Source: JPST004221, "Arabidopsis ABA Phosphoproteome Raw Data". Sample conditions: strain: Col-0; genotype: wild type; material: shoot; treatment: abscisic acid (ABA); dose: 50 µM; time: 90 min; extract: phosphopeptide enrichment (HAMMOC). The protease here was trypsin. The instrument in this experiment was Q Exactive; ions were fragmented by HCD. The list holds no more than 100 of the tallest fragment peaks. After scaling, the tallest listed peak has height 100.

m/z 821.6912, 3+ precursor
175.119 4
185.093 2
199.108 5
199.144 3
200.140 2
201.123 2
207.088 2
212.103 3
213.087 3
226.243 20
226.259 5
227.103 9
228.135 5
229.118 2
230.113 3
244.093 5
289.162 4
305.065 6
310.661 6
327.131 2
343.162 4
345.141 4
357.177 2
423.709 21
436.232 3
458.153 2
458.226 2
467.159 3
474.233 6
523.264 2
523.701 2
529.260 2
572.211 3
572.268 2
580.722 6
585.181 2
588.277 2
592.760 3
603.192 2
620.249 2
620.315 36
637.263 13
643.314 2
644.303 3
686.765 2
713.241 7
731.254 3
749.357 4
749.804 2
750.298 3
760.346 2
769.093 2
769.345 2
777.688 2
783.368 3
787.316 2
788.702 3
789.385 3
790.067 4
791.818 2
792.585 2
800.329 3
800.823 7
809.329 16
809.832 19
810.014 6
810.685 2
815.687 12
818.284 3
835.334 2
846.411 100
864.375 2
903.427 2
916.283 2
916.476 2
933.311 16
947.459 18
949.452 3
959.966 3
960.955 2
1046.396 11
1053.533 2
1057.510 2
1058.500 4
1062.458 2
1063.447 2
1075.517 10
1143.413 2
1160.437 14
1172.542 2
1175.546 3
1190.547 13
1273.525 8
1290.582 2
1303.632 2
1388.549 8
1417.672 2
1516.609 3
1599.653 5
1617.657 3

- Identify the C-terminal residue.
  R (arginine).

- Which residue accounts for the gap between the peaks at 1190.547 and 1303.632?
  The residue matching the gap of 113.085 is leucine or isoleucine (L/I), residue mass 113.084.

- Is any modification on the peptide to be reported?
  Yes. Modification list: phosphorylation on S2.

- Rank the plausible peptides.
  HS(+79.97)PNSQSDLNLDQTPEPSFNR, probability 99%

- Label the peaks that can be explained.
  {"846.411": "y7+", "620.315": "y5+", "423.709": "y7++", "809.832": "b14++ M+1", "947.459": "y8+", "809.329": "b14++", "933.311": "b8+", "1160.437": "b10+", "1190.547": "y10+", "637.263": "b11++", "815.687": "prec-H2O+++", "1046.396": "b9+", "1075.517": "y9+", "227.103": "PE internal", "1273.525": "b11+", "1388.549": "b12+", "713.241": "b6-H2O+", "800.823": "b14-NH3++", "474.233": "y8++", "310.661": "y5++", "305.065": "b2+", "580.722": "b10++", "199.108": "TP internal", "1599.653": "b14-H2O+", "244.093": "DQ internal", "228.135": "LN internal", "749.357": "y6+", "289.162": "y2+", "345.141": "DQT internal", "175.119": "y1+", "1058.500": "y9-NH3+", "343.162": "DLN internal", "467.159": "b8++", "800.329": "b14-H2O++", "212.103": "PN internal", "1617.657": "b14+", "731.254": "b6+", "1175.546": "b11-H3PO4+", "572.211": "b10-NH3++", "436.232": "y3+", "1516.609": "b13+", "818.284": "b7+", "750.298": "b13-NH3++", "230.113": "QT internal", "835.334": "b8-H3PO4+", "229.118": "DL internal", "200.140": "LN-CO internal", "523.701": "b9++", "1057.510": "y9-H2O+", "1062.458": "b10-H3PO4+", "1417.672": "y12+", "585.181": "b5-H2O+", "1303.632": "y11+", "523.264": "y4+", "1143.413": "b10-NH3+", "1172.542": "y10-H2O+", "603.192": "b5+", "760.346": "b14-H3PO4++", "458.226": "LDQT internal", "749.804": "b13-H2O++", "357.177": "LDQ internal", "327.131": "DQT-H2O internal", "1290.582": "b12-H3PO4+", "529.260": "y9-H2O++", "458.153": "b8-H2O++", "185.093": "PS internal", "588.277": "b11-H3PO4++", "643.314": "y11-H2O++", "916.283": "b8-NH3+", "207.088": "b2-H3PO4+", "201.123": "DL-CO internal"}

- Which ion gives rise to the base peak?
  m/z 846.411 is due to y7+, that is, the last 7 residues (PEPSFNR), charge 1+.

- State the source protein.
  Bromo domain-containing protein (C24_LOCUS2110, A0A5S9VDK4), residues 116 to 136; number of other genes with the same peptide: 3.

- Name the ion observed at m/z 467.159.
  The ion observed at m/z 467.159 is b8++. It represents the first 8 residues (HSPNSQSD), charge 2+.

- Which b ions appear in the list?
  b2, b5, b6, b7, b8, b9, b10, b11, b12, b13 and b14.